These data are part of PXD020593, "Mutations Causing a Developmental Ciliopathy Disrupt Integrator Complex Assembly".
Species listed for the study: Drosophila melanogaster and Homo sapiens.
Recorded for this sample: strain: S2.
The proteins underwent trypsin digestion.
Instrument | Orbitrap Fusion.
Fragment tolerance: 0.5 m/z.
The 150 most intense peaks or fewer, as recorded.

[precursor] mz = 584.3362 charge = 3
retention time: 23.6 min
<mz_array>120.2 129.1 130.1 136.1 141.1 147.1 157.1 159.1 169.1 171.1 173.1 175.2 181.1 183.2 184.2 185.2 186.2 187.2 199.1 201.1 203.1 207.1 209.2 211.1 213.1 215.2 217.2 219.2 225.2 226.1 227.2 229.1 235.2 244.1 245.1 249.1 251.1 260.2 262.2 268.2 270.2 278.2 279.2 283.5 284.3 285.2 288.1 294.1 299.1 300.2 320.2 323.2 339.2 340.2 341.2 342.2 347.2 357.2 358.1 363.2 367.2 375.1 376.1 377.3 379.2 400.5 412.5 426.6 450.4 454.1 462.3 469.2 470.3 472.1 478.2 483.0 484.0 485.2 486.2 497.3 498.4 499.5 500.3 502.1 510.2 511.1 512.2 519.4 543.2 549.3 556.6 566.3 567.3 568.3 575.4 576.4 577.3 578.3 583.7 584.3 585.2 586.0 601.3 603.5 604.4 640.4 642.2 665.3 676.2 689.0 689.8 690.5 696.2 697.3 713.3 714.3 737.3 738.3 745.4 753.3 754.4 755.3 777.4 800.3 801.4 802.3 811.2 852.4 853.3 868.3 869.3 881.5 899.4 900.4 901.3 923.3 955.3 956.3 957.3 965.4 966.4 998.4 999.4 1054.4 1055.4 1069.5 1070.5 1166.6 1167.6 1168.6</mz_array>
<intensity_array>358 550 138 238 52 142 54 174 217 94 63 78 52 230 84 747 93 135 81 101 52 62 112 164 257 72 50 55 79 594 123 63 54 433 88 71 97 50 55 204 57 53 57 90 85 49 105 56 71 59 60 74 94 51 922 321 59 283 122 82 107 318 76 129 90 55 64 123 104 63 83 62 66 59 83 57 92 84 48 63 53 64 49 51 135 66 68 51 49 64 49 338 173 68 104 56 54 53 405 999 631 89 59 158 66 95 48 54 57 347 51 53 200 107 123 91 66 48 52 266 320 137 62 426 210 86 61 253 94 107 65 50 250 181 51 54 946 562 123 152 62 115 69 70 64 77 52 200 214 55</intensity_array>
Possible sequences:
1) DKMPLPAVVSFPKPPK (prob. 0.99)
PTMs: none
Formula: C83H135N19O20S
Bonds covered: 13 of 15
Protein match: Metastasis-associated protein MTA3 (MTA1-like, A0A0B4KG70)
Protein positions: 687-702
Taxon: Drosophila melanogaster
Observed mass: 1749.987 Da
Residues the ladder does not order: D1-M3
Annotated peaks:
120.2  Imm-F
129.1  y1-H2O
147.1  y1
171.1  y3^2
226.1  y2-H2O or b2-H2O
244.1  y2
341.2  y3
347.2  a3
375.1  b3
376.1  b3 iso1
377.3  b7^2
426.6  b8^2
450.4  y8^2
454.1  b4-H2O
469.2  y4
472.1  b4
549.3  y5-NH3
566.3  y5
640.4  y12^2
665.3  b6-NH3
689.0  y13^2
713.3  y6
753.3  b7
754.4  y14^2 or b14^2
800.3  y7
801.4  y7 iso1
852.4  b8
853.3  b8 iso1
899.4  y8
900.4  y8 iso1
1069.5  y10
1070.5  y10 iso1
1166.6  y11
1167.6  b11-H2O